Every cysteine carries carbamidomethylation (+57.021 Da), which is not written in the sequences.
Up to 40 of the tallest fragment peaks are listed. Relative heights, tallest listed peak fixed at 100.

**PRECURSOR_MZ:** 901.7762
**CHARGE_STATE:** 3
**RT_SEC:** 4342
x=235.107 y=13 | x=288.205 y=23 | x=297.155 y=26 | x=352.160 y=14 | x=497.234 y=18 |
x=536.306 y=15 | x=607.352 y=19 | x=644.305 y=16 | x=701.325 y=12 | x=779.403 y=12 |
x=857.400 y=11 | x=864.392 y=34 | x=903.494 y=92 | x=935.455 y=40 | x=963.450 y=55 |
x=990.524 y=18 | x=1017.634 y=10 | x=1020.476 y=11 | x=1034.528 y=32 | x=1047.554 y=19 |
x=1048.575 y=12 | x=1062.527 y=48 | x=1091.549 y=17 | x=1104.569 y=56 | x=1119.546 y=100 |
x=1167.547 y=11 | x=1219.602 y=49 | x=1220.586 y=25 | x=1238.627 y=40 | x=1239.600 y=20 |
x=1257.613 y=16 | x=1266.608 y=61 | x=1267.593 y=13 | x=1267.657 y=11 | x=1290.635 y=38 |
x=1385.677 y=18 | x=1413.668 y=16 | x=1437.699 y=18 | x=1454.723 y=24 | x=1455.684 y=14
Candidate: YVGDRDASVVGFFADGGSPAQAEFLK (99%)
Chemical formula: C122H179N31O39
Monoisotopic mass: 2702.2976 Da
Matched intensity: 73%
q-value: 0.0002
Residues whose order the peaks leave open: Y1-S8, P19-Q21, E23-K26
What each peak is: [(297.16, "PAQ internal"), (497.23, "PAQAE internal"), (536.31, "y4"), (607.35, "y5"), (644.31, "PAQAEF internal"), (857.40, "b17^2+"), (864.39, "b8"), (903.49, "y8"), (935.46, "a9"), (963.45, "b9"), (990.52, "y9"), (1034.53, "a10"), (1047.55, "y10"), (1062.53, "b10"), (1091.55, "a11"), (1104.57, "y11"), (1119.55, "b11"), (1219.60, "y12"), (1266.61, "b12"), (1290.64, "y13"), (1413.67, "b13"), (1437.70, "y14")]

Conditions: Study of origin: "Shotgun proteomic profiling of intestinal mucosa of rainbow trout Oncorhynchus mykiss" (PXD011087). Derived from Oncorhynchus mykiss. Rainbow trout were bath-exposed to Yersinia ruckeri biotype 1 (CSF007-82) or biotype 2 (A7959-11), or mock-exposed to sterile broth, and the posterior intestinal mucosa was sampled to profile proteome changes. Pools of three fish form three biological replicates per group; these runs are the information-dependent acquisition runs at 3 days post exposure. Peptides were generated by digestion with trypsin. Instrument for these spectra: TripleTOF 5600.